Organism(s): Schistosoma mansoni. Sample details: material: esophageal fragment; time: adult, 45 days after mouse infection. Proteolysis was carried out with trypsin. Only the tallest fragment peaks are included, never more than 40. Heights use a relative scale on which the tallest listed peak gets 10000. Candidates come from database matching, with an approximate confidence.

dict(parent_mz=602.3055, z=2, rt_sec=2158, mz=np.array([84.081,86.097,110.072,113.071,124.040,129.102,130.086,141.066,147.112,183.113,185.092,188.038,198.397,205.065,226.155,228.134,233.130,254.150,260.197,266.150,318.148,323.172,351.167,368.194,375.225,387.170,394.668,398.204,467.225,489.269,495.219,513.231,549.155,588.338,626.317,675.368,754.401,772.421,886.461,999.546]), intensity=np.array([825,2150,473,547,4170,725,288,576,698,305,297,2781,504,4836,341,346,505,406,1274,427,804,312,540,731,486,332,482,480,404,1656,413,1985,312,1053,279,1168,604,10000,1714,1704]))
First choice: GM[Oxidation]LNPSVNDLK
Confidence in the match: 0.99
PTMs: oxidation on M2
Theoretical neutral mass: 1202.5965 Da
Bond coverage: 9 of 10
Neutral mass: 1202.596 Da
Assignments: 147.112 y1 +K, 260.197 y2 +L, 375.225 y3 +D, 489.269 y4 +N, 588.338 y5 +V, 675.368 y6 +S, 772.421 y7 +P, 886.461 y8 +N, 999.546 y9 +L, 205.065 b2 +GM[Oxidation], 318.148 b3 +L, 129.102 y1-H2O, 130.086 y1-NH3, 754.401 y7-H2O, 141.066 b2-CH4SO, 254.150 b3-CH4SO, 368.194 b4-CH4SO, 185.092 int(PS), 228.134 int(LN), 398.204 int(NPSV), 513.231 int(PSVND), 626.317 int(PSVNDL), 84.081 imm(K-NH3), 86.097 imm(L/I)